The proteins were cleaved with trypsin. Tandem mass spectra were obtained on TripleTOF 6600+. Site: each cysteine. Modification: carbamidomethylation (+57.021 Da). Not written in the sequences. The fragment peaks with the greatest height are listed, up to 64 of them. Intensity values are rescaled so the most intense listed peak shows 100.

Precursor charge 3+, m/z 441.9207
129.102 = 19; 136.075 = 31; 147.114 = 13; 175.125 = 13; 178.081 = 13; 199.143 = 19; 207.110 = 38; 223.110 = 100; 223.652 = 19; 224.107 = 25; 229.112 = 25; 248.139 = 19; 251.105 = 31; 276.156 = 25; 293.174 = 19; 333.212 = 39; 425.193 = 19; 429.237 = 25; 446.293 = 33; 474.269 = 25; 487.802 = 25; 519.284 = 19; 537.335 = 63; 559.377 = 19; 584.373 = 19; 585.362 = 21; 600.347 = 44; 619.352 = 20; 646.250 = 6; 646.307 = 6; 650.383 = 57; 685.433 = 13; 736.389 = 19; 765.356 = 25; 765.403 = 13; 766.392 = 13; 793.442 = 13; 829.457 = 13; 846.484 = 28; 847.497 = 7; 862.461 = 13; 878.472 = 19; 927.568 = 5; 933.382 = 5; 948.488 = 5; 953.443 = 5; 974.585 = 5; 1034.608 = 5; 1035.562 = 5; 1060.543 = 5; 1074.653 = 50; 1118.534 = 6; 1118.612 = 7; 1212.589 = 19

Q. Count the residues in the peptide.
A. Length: 12 residues.

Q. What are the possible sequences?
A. SYVKETGLISVK, probability 99%

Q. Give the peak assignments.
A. a2+ (223.110); y10++ (537.335); y3+ (333.212); y4+ (446.293); Y immonium (136.075); b2+ (251.105); y8+ (846.484); y9++ (487.802); y1-H2O+ (129.102); y4++ (223.652); y5+ (559.377); b8+ (878.472); y1+ (147.114); y8-NH3+ (829.457); y9+ (974.585)

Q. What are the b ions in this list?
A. b2 and b8.